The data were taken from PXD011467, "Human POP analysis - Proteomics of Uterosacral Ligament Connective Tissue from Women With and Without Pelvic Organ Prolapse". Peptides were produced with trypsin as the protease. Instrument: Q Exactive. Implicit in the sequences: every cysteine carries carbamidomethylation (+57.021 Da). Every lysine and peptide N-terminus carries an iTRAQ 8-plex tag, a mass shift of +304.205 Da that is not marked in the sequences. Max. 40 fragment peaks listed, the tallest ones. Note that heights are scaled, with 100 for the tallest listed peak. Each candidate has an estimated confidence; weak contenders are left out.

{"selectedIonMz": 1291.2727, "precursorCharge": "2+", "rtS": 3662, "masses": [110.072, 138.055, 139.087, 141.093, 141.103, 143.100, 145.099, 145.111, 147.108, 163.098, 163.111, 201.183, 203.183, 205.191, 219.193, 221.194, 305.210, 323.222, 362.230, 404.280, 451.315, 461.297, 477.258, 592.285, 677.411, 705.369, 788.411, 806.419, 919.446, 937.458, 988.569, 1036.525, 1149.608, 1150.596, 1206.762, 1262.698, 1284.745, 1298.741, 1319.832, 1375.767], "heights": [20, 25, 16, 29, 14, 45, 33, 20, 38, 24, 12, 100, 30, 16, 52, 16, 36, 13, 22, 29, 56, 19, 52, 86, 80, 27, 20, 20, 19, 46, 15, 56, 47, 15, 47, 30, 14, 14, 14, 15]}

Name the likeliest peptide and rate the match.
1) GDDITMVLILPKPEK (99%)

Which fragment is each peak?
592.285 b(3)
677.411 y(3)
451.315 y(1)
1036.525 b(7)
477.258 b(2)
1206.762 y(5)
1149.608 b(8)
937.458 b(6)
305.210 tag ion
1262.698 b(9)
705.369 b(4)
362.230 b(1)
788.411 b(5)-H2O
806.419 b(5)
919.446 b(6)-H2O
1375.767 b(10)
1319.832 y(6)

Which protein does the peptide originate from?
Antithrombin-III (SERPINC1, P01008), residues 308 to 322.

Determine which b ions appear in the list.
b1, b2, b3, b4, b5, b6, b7, b8, b9 and b10.

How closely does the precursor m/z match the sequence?
The computed m/z is 1291.2737; the error is therefore -0.8 ppm.